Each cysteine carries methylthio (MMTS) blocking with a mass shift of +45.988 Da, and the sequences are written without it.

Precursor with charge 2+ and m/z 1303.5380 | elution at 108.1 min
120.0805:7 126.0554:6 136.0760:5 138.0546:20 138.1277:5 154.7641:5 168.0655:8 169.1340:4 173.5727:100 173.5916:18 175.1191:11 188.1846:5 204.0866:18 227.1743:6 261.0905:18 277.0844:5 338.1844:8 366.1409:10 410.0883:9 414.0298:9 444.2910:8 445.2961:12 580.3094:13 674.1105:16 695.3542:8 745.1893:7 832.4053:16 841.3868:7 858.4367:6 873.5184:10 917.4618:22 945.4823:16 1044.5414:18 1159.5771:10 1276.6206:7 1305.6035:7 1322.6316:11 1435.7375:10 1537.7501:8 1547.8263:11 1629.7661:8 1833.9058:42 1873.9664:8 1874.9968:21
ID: MECCDVPAETLYDVLHDIEYR
ID confidence: 0.99
Mods: only the fixed ones | Formula: C110H168N26O37S5 | Calculated monoisotopic mass: 2605.0667 Da | Precursor mass error: -2.0 ppm | Share of listed intensity explained: 42% | Cleavages seen: 13 of 20 | Source protein: START domain-containing protein 10 (Stard10, Q9JMD3) | Protein positions: 72-92 | Taxon: Mus musculus | Observed mass: 2605.061 Da
Fragment assignments:
immonium Y 136.08
y1 175.12
b2 261.09
y2 338.18
b3 410.09
internal CCD 414.03
y4 580.31
b5 674.11
y6 832.41
y15²⁺ 917.46
y7 945.48
y8 1044.54
y9 1159.58
y10-NH3 1305.60
y10 1322.63
y11 1435.74
y15 1833.91

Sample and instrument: Biological source: Mus musculus. Sample details: material: lacrimal gland; strain: BALB/c; health: healthy control; time: 38 weeks of age; extract: urea lysate, S-Trap tryptic digest. Proteins were subjected to digestion with trypsin. Which instrument and fragmentation? Orbitrap Fusion ETD and HCD.